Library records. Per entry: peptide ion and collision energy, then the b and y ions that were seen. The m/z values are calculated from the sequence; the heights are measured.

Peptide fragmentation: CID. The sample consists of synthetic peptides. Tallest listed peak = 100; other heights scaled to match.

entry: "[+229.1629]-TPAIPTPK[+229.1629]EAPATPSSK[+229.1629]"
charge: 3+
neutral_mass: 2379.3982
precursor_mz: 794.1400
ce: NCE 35
mz: [331.2179,376.2757,458.7687,463.3078,499.3078,550.3398,612.3918,632.9051,647.3926,697.4264,709.4446,732.9449,737.4375,748.4402,781.4713,785.9639,810.4922,816.9899,819.4774,836.4877,867.5137,885.0141,916.0401,916.5301,941.5562,959.5562,977.0747,987.5672,1003.0721,1025.6011,1116.6099,1393.8456,1464.8827,1570.9205,1769.0209]
intensity: [38,4,1,5,20,2,45,10,44,39,2,52,1,13,8,18,9,14,4,5,17,90,3,62,13,3,6,21,3,100,7,2,1,4,3]
ann: ["b1","y1","y7^2","y2","b3","y3","b4","b8^2","y4","b9^2","b5","b10^2","y10^2","y5","b11^2","y11^2","b6","b12^2","y6","y12^2","b13^2","y13^2","b14^2","y7","y14^2","b15^2","y15^2","y8","b16^2","y16^2","y9","b9","b10","y11","y13"]

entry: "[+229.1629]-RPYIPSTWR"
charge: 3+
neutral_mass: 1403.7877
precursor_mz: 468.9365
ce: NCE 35
mz: [175.1190,193.6393,231.6266,242.1657,323.6974,361.1983,380.2394,386.2713,428.7657,461.7427,462.2459,472.2818,483.3241,510.2691,522.8056,549.2780,615.8453,646.3874,759.4715,943.5563,1019.5309,1044.6040]
intensity: [24,7,3,1,64,5,35,11,11,8,12,1,3,5,25,28,81,100,12,1,3,7]
ann: ["y1","b1^2","y3^2","b2^2","b3^2","y2","b4^2","b1","b5^2","y7^2","y3","b6^2","b2","y8^2","b7^2","y4","b8^2","b3","b4","b6","y8","b7"]

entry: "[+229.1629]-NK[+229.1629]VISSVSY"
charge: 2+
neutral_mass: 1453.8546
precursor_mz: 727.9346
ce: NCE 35
mz: [269.1132,344.2131,457.3154,500.8314,544.3474,593.8817,637.3976,701.4710,800.5394,913.6235,1000.6555,1087.6876,1111.6560,1186.7560]
intensity: [3,2,34,34,100,56,63,4,8,12,5,4,2,3]
ann: ["y2","b1","b4^2","b5^2","b6^2","b7^2","b8^2","b2","b3","b4","b5","b6","y8","b7"]

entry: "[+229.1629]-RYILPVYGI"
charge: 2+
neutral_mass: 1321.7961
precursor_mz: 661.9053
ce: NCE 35
mz: [352.1867,386.2713,388.2550,436.7814,486.3156,548.3079,549.3347,567.8473,596.3580,662.4187,774.4760,775.5027,872.5555,971.6240,1134.6873,1191.7087]
intensity: [18,5,15,60,100,30,13,90,69,4,4,73,1,78,12,6]
ann: ["y3","b1","b4^2","b5^2","b6^2","y5","b2","b7^2","b8^2","b3","y7","b4","b5","b6","b7","b8"]

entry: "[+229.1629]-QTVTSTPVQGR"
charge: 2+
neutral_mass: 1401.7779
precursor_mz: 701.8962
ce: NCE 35
mz: [232.1404,329.1876,358.2288,360.1990,459.2674,556.3202,558.3448,657.3679,659.3926,744.3999,746.4246,845.4476,847.4723,944.5160,1043.5934,1045.5636,1171.6520,1228.6735]
intensity: [2,2,45,5,40,44,42,21,33,32,21,89,64,44,25,100,9,15]
ann: ["y2","y6^2","b1","y3","y4","y5","b3","y6","b4","y7","b5","y8","b6","y9","b8","y10","b9","b10"]

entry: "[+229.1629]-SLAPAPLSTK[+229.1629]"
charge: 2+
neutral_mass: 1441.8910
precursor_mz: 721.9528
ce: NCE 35
mz: [317.2022,376.2757,387.7498,430.2863,471.7947,477.3234,501.3234,564.3555,598.3762,669.4133,677.4395,774.4922,845.5294,879.5501,942.5822,966.5822,1013.6193,1067.6299,1126.7034]
intensity: [19,8,2,43,1,7,71,15,4,21,3,44,7,6,100,3,19,2,6]
ann: ["b1","y1","y5^2","b2","y7^2","y2","b3","y3","b4","b5","y4","y5","y6","b7","y7","b8","y8","b9","y9"]